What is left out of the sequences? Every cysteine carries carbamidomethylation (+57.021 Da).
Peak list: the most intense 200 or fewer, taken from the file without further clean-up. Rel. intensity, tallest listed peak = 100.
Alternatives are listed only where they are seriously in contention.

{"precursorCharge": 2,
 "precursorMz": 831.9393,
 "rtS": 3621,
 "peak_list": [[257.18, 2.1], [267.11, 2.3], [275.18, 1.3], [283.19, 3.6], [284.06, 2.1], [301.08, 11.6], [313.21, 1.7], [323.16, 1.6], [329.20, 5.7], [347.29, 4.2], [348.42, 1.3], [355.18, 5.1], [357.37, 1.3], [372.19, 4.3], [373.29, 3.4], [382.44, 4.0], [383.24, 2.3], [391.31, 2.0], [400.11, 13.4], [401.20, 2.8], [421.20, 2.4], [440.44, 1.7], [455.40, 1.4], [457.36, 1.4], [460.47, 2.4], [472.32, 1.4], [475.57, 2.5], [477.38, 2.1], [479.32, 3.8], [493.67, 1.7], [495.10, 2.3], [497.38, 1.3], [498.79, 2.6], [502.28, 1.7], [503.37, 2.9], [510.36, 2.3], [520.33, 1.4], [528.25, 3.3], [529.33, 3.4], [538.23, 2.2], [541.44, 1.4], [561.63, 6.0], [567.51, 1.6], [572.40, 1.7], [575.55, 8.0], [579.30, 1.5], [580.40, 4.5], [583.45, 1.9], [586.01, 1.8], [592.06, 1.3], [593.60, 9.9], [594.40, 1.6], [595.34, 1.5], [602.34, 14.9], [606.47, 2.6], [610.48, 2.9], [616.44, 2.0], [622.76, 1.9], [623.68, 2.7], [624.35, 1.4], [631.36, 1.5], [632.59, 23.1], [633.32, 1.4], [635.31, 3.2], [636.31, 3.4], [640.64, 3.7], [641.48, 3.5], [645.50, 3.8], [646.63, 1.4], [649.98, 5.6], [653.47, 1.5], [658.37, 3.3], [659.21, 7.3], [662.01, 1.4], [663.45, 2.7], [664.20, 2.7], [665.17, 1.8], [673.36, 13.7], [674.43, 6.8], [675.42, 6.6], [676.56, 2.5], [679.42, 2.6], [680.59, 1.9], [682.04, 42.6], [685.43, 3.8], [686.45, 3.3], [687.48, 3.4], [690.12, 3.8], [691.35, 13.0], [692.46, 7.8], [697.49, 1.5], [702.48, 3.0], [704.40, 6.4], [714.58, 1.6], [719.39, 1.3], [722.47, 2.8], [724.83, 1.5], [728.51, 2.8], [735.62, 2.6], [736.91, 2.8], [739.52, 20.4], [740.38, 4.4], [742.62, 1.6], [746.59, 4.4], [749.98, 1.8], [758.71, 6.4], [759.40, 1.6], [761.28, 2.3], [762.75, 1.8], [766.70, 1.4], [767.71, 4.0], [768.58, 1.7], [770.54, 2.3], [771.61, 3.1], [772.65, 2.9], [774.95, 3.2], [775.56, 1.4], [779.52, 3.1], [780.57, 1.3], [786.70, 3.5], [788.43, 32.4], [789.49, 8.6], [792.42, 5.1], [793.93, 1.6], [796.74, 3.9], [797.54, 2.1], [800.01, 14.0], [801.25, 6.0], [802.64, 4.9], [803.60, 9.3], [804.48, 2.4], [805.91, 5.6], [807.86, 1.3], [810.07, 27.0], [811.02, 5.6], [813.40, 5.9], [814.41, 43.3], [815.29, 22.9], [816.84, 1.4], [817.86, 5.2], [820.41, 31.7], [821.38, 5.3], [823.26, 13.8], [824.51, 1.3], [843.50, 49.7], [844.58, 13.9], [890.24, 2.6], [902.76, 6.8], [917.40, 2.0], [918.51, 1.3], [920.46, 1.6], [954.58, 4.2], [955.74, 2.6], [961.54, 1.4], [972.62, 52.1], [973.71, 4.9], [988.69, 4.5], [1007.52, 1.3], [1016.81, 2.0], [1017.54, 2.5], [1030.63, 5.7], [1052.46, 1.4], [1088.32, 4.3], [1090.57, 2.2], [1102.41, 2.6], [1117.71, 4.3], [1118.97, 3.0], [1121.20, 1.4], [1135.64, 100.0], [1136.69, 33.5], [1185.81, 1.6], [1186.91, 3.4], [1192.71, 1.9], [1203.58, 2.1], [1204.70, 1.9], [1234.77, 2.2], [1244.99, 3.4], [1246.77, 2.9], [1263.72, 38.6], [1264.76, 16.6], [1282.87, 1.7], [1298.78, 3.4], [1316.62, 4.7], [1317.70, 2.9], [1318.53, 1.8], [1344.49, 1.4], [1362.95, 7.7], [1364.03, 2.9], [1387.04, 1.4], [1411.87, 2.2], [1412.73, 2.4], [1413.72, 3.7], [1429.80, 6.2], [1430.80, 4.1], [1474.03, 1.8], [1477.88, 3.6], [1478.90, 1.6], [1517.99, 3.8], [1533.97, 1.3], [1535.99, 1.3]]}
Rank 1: NADVKYEPANTLLSK (confidence 0.99)
Calculated monoisotopic mass: 1661.8625 Da; Error: +1.0 ppm; Matched intensity: 50%; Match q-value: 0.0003; Species: Bacillus subtilis; Observed mass: 1661.864 Da; Residues the ladder does not order: N1-A2, P8-A9, N10-T11, S14-K15
Labelled peaks: 1135.64 y10, 972.62 y9, 843.50 y8, 682.04 y12 2+, 1263.72 y11, 1136.69 y10 isotope, 820.41 b7, 632.59 y11 2+, 739.52 y13 2+, 1264.76 y11 isotope, 602.34 b11 2+, 844.58 y8 isotope, 823.26 precursor-H2O 2+, 673.36 b6-H2O, 400.11 b4, 691.35 b6, 301.08 b3, 675.42 y6, 1429.80 b13, 329.20 y3-H2O, 821.38 b7 isotope, 973.71 y9 isotope, 1316.62 b12, 372.19 a4, 954.58 y9-H2O, 347.29 y3, 1430.80 b13 isotope, 283.19 b3-H2O, 1477.88 y13, 528.25 b5, 658.37 y6-NH3, 1317.70 b12 isotope, 728.51 y7-H2O, 401.20 b4 isotope, 663.45 a6, 955.74 y9-H2O isotope, 676.56 y6 isotope, 460.47 y4, 1412.73 b13-NH3, 510.36 b5-H2O, 1203.58 b11, 1204.70 b11 isotope, 1478.90 y13 isotope

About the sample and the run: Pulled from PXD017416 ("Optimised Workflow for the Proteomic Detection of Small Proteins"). Species: Bacillus subtilis subsp. subtilis str. 168. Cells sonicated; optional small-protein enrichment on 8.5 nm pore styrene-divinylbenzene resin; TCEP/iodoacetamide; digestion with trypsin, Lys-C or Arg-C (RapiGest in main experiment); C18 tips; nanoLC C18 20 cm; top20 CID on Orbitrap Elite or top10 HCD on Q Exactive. Proteolysis: trypsin. Acquired with CID fragmentation. The fragment scans are low resolution (about ±0.5 m/z).